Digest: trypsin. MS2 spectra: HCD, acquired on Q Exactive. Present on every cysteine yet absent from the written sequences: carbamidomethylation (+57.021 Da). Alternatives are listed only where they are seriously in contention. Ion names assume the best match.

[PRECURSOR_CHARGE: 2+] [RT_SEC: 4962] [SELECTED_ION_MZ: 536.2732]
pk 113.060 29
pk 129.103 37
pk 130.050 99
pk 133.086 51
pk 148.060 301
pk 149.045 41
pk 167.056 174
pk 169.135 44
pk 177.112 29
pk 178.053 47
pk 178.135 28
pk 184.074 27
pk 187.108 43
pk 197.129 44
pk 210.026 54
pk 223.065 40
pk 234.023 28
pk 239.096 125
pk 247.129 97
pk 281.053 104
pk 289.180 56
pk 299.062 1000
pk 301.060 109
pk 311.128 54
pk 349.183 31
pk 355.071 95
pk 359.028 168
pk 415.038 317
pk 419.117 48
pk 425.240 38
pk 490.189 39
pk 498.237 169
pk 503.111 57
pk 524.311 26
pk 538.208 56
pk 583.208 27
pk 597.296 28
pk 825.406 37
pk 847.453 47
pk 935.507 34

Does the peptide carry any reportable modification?
The answer is no.

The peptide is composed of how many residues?
Residue count: 9.

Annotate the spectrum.
148.060 y1, 130.050 y1-H2O, 247.129 y2, 425.240 b4, 524.311 b5

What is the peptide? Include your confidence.
- LDVPVWDVE, probability 0.99

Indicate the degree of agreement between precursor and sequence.
Error +3.2 ppm vs. calculated m/z 536.2715.

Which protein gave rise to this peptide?
Sulfhydryl oxidase 1 (QSOX1, O00391), residues 517 to 525.